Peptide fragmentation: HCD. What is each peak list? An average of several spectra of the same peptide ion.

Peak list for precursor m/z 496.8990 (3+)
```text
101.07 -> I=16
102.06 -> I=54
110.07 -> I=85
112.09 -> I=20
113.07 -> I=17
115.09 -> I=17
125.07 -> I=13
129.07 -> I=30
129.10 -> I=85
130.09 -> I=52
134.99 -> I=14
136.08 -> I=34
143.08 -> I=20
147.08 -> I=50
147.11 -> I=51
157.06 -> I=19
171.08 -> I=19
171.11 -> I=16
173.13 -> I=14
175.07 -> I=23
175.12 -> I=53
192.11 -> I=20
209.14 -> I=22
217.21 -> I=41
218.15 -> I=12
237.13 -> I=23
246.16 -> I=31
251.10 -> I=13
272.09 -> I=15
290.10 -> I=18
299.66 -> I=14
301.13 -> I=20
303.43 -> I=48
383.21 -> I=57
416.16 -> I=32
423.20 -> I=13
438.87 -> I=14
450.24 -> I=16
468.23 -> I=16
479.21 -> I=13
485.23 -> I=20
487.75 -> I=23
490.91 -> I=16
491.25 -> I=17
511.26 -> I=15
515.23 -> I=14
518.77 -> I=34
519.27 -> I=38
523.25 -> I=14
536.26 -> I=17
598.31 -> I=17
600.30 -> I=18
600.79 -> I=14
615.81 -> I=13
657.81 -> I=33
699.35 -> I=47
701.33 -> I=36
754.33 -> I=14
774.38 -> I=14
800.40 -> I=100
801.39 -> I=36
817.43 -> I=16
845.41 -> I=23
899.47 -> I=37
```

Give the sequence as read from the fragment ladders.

Given a precursor m/z of 496.8990 and a charge of 3+, the neutral mass equals 1487.675 Da.

y series (read from the C-terminus; start 19.018, water plus a proton):
y1 175.12: +156.10 = R
y2 246.16: +71.04 = A
y3 383.21: +137.05 = H
y5 598.31: +215.10 = possibly N + T, or Q + S
y6 699.35: +101.04 = T
y7 800.40: +101.05 = T
y8 899.47: +99.07 = V
From the end of the y ladder to the whole peptide (MH+): 589.21 = a gap of unknown composition

b ladder as read from the N-terminus, with a proton (1.007) as the base:
b2 175.07: +174.06 = possibly A + C, or S + S
b3 290.10: +115.03 = D

The complement of y 899.47 lies 300.12 from b 290.10: possibly H + Y, or N + W

What the steps support is [174.06]D[300.12]VTT[215.10]HAR; they leave the rest open.

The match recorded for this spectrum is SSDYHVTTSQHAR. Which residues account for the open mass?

- SS: calculated 174.064, observed 174.06
- YH: calculated 300.122, observed 300.12
- SQ: calculated 215.091, observed 215.10
The peptide's calculated mass is 1487.675 Da.

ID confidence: high, 99%
Explained peaks: 175.12 y1 | 246.16 y2 | 383.21 y3 | 192.11 y3 2+ | 598.31 y5 | 299.66 y5 2+ | 699.35 y6 | 800.40 y7 | 899.47 y8 | 450.24 y8 2+ | 518.77 y9 2+ | 600.30 y10 2+ | 438.87 y11 3+ | 701.33 y12 2+ | 175.07 b2 | 290.10 b3 | 157.06 b2-H2O | 272.09 b3-H2O | 147.08 a2 | 209.14 int HV-CO | 237.13 int HV | 301.13 int YH | 416.16 int DYH | 515.23 int DYHV | 101.07 imm(Q) | 110.07 imm(H) | 112.09 imm(R-NH3) | 136.08 imm(Y) | 519.27 y9 2+ isotope | 600.79 y10 2+ isotope | 801.39 y7 isotope